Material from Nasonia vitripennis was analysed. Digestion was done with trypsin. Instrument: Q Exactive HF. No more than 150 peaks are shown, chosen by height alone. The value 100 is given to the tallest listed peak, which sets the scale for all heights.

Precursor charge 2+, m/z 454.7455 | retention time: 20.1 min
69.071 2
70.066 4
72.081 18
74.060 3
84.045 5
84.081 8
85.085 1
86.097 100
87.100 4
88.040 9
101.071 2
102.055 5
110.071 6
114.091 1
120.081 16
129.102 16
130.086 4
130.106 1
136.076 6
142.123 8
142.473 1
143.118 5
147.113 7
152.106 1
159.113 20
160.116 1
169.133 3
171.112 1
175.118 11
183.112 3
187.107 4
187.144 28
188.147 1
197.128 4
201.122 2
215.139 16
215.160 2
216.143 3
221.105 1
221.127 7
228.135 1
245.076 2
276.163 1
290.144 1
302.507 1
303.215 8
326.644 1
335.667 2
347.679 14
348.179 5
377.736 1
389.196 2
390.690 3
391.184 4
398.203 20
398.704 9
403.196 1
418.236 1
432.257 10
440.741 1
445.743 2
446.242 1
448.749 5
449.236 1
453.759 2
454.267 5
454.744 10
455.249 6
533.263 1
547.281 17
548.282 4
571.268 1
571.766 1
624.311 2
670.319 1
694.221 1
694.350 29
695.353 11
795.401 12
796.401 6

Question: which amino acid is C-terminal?
R, arginine.

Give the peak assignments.
y1: 175.12
y2: 303.22
y3: 432.26
y4: 547.28
y5: 694.35
y5++: 347.68
y6: 795.40
y6++: 398.20
b2: 215.14
y6-H2O++: 389.20
b2-H2O: 197.13
a2: 187.14
p-H2O++: 445.74
p++: 454.74
internal DE: 245.08
T immonium: 74.06
E-H2O immonium: 84.05
K-NH3 immonium: 84.08
L/I immonium: 86.10
D immonium: 88.04
E immonium: 102.06
F immonium: 120.08
K-NH3 immonium isotope: 85.09
L/I immonium isotope: 87.10
a2 isotope: 188.15
b2 isotope: 216.14
y5++ isotope: 348.18
y6++ isotope: 398.70
p-H2O++ isotope: 446.24
p++ isotope: 455.25
y4 isotope: 548.28
y5 isotope: 695.35
y6 isotope: 796.40

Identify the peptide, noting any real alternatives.
ITFDEKR
Posterior probability: 0.99

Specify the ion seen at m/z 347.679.
The peak at m/z 347.679 is y5++: the last 5 residues (FDEKR), charge 2+.

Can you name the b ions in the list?
b2.

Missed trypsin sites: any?
1 altogether: after K6.

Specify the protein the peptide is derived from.
PDZ domain-containing protein 8 (A0A7M7PZQ3), residues 585 to 591 (not unique: other genes encoding it, 2).